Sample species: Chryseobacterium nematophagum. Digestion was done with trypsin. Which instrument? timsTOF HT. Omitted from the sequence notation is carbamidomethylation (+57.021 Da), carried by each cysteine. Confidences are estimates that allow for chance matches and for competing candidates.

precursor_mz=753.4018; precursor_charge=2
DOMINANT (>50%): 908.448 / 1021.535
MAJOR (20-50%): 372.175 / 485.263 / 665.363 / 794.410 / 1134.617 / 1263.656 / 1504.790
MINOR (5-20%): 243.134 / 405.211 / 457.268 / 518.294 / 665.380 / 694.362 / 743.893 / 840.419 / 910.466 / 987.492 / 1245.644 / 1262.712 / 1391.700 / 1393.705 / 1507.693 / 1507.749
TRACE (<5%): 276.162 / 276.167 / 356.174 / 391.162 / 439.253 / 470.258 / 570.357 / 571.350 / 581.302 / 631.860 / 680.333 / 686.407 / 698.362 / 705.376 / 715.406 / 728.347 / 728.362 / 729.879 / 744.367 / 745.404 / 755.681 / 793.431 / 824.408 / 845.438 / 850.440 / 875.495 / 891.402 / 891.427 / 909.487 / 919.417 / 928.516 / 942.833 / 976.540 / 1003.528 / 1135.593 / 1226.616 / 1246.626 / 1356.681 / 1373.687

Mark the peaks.
908.448 → y7
1021.535 → y8
1263.656 → y10
794.410 → y6
665.363 → y5
372.175 → b3
485.263 → b4
1134.617 → y9
518.294 → y4
405.211 → y3
243.134 → b2
457.268 → a4
1245.644 → y10-H2O
470.258 → internal ELLN
891.427 → y7-NH3
824.408 → b7-NH3
391.162 → internal NEF
276.167 → y2
1246.626 → y10-NH3
1003.528 → y8-H2O

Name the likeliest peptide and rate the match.
IEELLNEFLETR, probability 99%

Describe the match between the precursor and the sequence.
Error in ppm: +7.8 (calculated m/z 753.3959).